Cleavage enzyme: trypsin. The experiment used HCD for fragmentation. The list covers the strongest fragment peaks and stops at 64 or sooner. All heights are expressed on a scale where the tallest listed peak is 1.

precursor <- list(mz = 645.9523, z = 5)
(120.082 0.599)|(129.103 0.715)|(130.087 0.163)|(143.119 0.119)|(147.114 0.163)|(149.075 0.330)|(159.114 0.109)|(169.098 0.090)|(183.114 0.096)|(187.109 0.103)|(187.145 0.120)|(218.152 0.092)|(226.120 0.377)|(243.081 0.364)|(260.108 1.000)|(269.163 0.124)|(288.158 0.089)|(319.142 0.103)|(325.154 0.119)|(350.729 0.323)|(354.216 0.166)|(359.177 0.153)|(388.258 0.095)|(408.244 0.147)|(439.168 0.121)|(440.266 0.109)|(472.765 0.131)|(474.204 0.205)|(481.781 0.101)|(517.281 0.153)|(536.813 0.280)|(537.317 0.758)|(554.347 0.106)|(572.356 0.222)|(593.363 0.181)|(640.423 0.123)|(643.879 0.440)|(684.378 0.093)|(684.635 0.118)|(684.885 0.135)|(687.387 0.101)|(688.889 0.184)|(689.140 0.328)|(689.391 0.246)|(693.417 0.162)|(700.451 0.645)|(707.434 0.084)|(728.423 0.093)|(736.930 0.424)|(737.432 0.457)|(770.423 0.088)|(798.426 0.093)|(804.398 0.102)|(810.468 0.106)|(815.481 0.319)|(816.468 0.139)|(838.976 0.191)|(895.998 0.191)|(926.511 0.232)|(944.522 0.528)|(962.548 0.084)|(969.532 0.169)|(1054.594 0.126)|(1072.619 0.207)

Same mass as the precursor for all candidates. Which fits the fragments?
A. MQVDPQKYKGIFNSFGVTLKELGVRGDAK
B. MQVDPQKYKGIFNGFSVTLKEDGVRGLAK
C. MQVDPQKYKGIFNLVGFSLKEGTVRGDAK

Answer B: MQVDPQKYKGIFNGFSVTLKEDGVRGLAK. How many b and y ions match? 18 for A, 22 for B and 10 for C.

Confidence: 0.99
Ion assignments: 120.082 is imm. F, 129.103 is y(1)-H2O, 130.087 is y(1)-NH3, 147.114 is y(1), 159.114 is SV-CO internal, 169.098 is SV-H2O internal, 187.109 is SV internal, 218.152 is y(2), 226.120 is PQ internal, 243.081 is b(2)-NH3, 260.108 is b(2), 288.158 is SVT internal, 319.142 is FNG internal, 350.729 is y(7)++, 354.216 is PQK internal, 359.177 is b(3), 388.258 is y(4), 408.244 is y(8)++, 472.765 is y(9)++, 474.204 is b(4), 517.281 is PQKY internal, 536.813 is y(10)++, 643.879 is y(12)++, 693.417 is y(13)++, 700.451 is y(7), 728.423 is y(14)-NH3++, 736.930 is y(14)++, 737.432 is y(14)++ 13C, 810.468 is y(15)++, 815.481 is y(8), 838.976 is y(16)++, 895.998 is y(17)++, 926.511 is y(9)-H2O, 944.522 is y(9), 969.532 is y(18)++, 1054.594 is y(20)++, 1072.619 is y(10)